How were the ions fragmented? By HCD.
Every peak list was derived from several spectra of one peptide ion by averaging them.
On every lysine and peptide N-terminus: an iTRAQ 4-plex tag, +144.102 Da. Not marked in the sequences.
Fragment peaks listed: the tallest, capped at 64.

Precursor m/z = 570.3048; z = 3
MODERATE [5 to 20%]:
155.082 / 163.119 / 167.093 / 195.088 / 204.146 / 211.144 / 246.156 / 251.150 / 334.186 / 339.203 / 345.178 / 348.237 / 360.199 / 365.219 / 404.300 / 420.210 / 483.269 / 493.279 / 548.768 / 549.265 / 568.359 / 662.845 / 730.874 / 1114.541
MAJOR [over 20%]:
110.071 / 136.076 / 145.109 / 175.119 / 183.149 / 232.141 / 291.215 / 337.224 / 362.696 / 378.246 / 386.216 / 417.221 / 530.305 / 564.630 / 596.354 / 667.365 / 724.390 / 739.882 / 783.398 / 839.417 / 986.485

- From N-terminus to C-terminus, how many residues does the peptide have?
  15 residues.

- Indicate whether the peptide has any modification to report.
  Modifications to report: none.

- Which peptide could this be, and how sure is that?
  SPGPIQFNGHLGNAR 99%

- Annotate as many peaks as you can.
  110.071: imm H, 145.109: intact tag, 155.082: internal PG, 167.093: internal GH-CO, 175.119: y1, 183.149: internal PI-CO, 195.088: internal GH, 204.146: a1, 211.144: internal PI, 232.141: b1, 246.156: y2, 251.150: internal HL, 334.186: y6++, 339.203: internal PIQ, 360.199: y3, 362.696: y7++, 365.219: internal PGPI, 386.216: b3, 417.221: y4, 483.269: b4, 493.279: internal PGPIQ, 530.305: y5, 548.768: y10-NH3++, 549.265: y10-NH3++ M+1, 564.630: prec-NH3+++, 568.359: a5, 596.354: b5, 667.365: y6, 730.874: y14-NH3++